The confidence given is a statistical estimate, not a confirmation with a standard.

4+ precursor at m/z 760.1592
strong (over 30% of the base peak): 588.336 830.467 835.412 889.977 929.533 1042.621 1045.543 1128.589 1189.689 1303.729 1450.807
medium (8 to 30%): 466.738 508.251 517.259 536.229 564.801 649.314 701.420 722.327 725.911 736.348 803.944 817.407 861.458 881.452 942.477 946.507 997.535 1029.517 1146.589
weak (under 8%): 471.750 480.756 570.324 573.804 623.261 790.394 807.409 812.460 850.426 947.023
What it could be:
1. VSPWHDIPLTLGDGVFNFIVEIPKESK, probability 0.99
Monoisotopic mass: 3036.5961 Da | Mass error: +3.8 ppm | Share of listed intensity explained: 90% | Cleavages seen: 16 of 26 | Observed mass: 3036.608 Da
Ion assignments:
466.738,b8^2+
536.229,internal PWHD
564.801,b10-18^2+
570.324,y5-18
573.804,b10^2+
588.336,y5
649.314,internal PWHDI
701.420,y6
722.327,b6
725.911,y12^2+
803.944,y14^2+
812.460,y7-18
817.407,b7-18
830.467,y7
835.412,b7
861.458,y15^2+
881.452,y16-17^2+
889.977,y16^2+
929.533,y8
946.507,y17^2+
1042.621,y9
1045.543,b9
1128.589,b10-18
1146.589,b10
1189.689,y10
1303.729,y11
1450.807,y12

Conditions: organism=Arabidopsis thaliana. Recorded for this sample: strain: Col-0; time: 2.5 weeks growth; medium: soil, 16 hour photoperiod. Digestion protease: trypsin. MS used: Q Exactive.